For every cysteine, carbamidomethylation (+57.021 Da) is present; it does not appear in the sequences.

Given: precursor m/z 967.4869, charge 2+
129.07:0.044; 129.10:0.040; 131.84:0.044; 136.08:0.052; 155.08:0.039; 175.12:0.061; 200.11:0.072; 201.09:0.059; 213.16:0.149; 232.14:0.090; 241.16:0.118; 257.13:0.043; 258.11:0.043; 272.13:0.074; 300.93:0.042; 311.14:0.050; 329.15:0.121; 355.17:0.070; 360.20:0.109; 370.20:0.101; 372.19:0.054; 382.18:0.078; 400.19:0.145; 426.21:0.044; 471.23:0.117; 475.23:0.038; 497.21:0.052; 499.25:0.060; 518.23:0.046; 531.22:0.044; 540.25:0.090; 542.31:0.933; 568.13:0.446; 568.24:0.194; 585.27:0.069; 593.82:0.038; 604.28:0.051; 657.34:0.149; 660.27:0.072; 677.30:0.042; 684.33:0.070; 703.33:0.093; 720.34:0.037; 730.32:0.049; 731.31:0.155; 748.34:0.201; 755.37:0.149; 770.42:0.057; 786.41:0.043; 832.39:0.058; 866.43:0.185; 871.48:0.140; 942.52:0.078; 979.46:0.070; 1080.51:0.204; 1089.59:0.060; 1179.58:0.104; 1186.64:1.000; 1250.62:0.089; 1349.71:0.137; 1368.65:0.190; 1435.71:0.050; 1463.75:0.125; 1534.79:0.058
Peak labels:
y1 +R 175.12
y2 +G 232.14
y5 +PNV 542.31
y6 +D 657.34
y7 +I 770.42
y8 +T 871.48
y9 +A 942.52
y10 +F 1089.59
y11 +P 1186.64
y11++ 593.82
y12 +Y 1349.71
y13 +N 1463.75
y14 +A 1534.79
b2 +AG 129.07
b3 +A 200.11
b4 +E 329.15
b5 +A 400.19
b6 +A 471.23
b7 +N 585.27
b8 +Y 748.34
b4-H2O 311.14
b5-H2O 382.18
b7-NH3 568.24
b8-H2O 730.32
b8-NH3 731.31
a5 372.19
a8 720.34
internal AE 201.09
internal AAN 257.13
internal GAE 258.11
internal AEA 272.13
immonium Y 136.08
Top hit: AGAEAANYPFATIDPNVGR
How sure: 99%
Theoretical neutral mass: 1932.9330 Da; Precursor error: +13.6 ppm; Bond coverage: 15 of 18; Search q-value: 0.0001; Organism: Brochothrix thermosphacta; Observed mass: 1932.959 Da; Order not shown by the fragments: A1-G2, P15-V17

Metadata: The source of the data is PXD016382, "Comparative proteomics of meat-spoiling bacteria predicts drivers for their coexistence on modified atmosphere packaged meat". Experimental condition: material: bacterial cells; medium: meat simulation medium; time: exponential growth phase. The digesting enzyme was trypsin. Fragment spectra were generated by HCD and measured on Q Exactive HF-X.